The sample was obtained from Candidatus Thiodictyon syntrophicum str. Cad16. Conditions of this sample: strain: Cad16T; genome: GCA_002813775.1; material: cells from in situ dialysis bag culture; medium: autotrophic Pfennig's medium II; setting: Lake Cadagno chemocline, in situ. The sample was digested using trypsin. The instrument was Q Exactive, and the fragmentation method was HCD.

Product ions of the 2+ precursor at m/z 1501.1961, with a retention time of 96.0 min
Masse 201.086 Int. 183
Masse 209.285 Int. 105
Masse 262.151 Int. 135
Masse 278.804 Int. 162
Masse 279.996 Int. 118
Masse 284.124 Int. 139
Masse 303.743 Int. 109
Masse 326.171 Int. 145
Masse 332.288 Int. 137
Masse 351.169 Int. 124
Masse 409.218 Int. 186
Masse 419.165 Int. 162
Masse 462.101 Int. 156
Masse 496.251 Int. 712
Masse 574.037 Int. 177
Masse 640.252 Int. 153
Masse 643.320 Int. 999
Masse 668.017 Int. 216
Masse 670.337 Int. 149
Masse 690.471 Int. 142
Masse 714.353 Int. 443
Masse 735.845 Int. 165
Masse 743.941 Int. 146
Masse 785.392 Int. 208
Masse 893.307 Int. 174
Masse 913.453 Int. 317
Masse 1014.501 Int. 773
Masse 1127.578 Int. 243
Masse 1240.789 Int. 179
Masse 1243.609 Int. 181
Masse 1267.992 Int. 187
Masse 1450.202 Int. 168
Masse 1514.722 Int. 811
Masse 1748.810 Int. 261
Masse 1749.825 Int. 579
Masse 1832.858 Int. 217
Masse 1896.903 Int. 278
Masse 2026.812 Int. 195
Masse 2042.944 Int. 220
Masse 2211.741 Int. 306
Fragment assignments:
* 262.15 = y2
* 409.22 = y3
* 496.25 = y4
* 643.32 = y5
* 714.35 = y6
* 785.39 = y7
* 913.45 = y8
* 1014.50 = y9
* 1127.58 = y10
* 1514.72 = y14
* 1748.81 = y16
* 2042.94 = y18
* 201.09 = b2
* 284.12 = b3-H2O
Best candidate: AETLAEQSEFFSFGTNDLTQAAFSFSR (99%)
Elemental formula: C134H193N33O46
Theoretical neutral mass: 3000.3777 Da
Intensity explained: 54%
Backbone bonds with an ion: 13 of 26
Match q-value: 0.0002
Protein match: Pyruvate, phosphate dikinase (THSYN_04510, A0A2K8U4G1)
Residues: 801-827
Organism: Candidatus Thiodictyon
Observed mass: 3000.378 Da
Order not fixed by the main ion series: A1-E2, T3-E9, S12-F13, G14-D17, S26-R27